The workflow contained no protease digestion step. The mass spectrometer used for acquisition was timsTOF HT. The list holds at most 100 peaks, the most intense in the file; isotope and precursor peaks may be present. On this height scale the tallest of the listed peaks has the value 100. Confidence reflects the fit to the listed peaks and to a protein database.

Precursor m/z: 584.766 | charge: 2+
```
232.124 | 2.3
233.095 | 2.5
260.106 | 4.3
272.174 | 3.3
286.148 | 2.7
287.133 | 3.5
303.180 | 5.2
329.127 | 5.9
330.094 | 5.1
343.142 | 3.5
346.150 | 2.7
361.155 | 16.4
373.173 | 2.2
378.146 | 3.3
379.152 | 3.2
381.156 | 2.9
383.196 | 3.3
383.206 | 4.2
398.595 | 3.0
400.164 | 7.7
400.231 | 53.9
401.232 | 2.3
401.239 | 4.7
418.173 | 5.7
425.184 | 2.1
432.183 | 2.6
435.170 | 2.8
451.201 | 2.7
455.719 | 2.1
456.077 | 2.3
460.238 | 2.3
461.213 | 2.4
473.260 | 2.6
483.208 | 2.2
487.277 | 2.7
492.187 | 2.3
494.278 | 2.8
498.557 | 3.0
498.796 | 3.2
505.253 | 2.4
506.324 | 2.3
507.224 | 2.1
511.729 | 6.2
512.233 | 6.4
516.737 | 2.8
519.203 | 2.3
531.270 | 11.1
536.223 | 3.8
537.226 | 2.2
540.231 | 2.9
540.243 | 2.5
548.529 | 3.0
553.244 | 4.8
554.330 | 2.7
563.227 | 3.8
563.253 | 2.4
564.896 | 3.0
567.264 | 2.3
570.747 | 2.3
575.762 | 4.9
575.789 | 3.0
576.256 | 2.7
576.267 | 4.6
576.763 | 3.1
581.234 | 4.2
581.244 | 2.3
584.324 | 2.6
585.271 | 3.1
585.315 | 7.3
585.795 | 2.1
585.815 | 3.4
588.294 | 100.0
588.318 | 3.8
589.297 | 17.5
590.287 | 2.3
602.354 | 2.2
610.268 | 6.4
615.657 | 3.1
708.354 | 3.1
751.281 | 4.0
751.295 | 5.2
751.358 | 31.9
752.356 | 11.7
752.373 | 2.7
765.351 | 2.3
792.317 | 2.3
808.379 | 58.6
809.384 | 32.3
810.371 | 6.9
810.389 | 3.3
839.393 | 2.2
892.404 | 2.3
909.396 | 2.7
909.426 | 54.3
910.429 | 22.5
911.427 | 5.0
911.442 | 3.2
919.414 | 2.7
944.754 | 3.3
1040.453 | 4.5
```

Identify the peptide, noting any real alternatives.
AGMTGYGMPRQ [0.99]

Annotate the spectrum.
int. MT 233.095, b3+ 260.106, y2-NH3+ 286.148, y2+ 303.180, b4-H2O+ 343.142, b4+ 361.155, y3-NH3+ 383.206, b5-H2O+ 400.164, y3+ 400.231, y3+ isotope 401.232, b5+ 418.173, b10++ 511.729, y9-NH3++ 512.233, y4+ 531.270, y10-H2O++ 540.243, a6+ 553.244, b6-H2O+ 563.227, p-H2O++ 575.762, p-NH3++ 576.256, p-H2O++ isotope 576.267, p-NH3++ isotope 576.763, b6+ 581.234, y5+ 588.294, y5+ isotope 589.297, b8-H2O+ 751.295, y6+ 751.358, y6+ isotope 752.356, y7+ 808.379, y7+ isotope 809.384, y7+ 2nd isotope 810.389, y8-NH3+ 892.404, y8+ 909.426, y8+ isotope 910.429, y8+ 2nd isotope 911.427, y9+ 1040.453

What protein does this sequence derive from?
Transgelin-2 (Tagln2, Q9WVA4), residues 187 to 197 (not unique: other genes encoding it, 1).